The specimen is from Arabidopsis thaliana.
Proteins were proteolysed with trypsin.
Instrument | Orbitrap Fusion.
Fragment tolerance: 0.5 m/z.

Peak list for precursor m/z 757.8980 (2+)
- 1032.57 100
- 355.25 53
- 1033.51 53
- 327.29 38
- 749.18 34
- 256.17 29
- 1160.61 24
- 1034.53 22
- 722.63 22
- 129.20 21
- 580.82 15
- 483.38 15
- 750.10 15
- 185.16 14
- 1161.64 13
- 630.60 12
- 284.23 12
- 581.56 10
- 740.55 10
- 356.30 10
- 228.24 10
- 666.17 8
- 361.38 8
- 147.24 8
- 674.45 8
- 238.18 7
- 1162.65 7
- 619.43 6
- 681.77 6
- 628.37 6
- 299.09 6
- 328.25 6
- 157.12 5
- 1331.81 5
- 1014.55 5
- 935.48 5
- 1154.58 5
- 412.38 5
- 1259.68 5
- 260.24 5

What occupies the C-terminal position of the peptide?
K, lysine.

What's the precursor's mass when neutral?
It comes to 1513.781 Da, via (m/z − 1.00728) × 2.

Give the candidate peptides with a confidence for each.
AP(+15.99)AVKPTC(+57.02)PTDTLK
Est. probability: 0.90
Could also be: none close

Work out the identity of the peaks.
1032.57 = y9 | 355.25 = b4 | 1033.51 = y9 13C | 327.29 = a4 | 749.18 = precursor-18(2+) | 256.17 = b3 | 1160.61 = y10 | 722.63 = y13(2+) | 129.20 = y1-18 | 580.82 = y10(2+) | 483.38 = b5 | 185.16 = b2 | 1161.64 = y10 13C | 630.60 = y11(2+) | 356.30 = b4 13C | 228.24 = a3 | 666.17 = y12(2+) | 361.38 = y3 | 147.24 = y1 | 674.45 = y6 | 238.18 = b3-18 | 619.43 = b12-18(2+) | 628.37 = b12(2+) | 157.12 = a2 | 1014.55 = y9-18 | 935.48 = y8 | 1154.58 = b11 | 412.38 = b8-18(2+) | 1259.68 = y11 | 260.24 = y2

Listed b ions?
b2, b3, b4, b5, b11 and b12.

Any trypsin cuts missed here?
No missed cleavages.

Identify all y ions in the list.
y1, y2, y3, y6, y8, y9, y10, y11, y12 and y13.

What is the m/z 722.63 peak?
m/z: 722.63 | Ion: y13(2+) | Description: the last 13 residues (PAVKPTCPTDTLK), charge 2+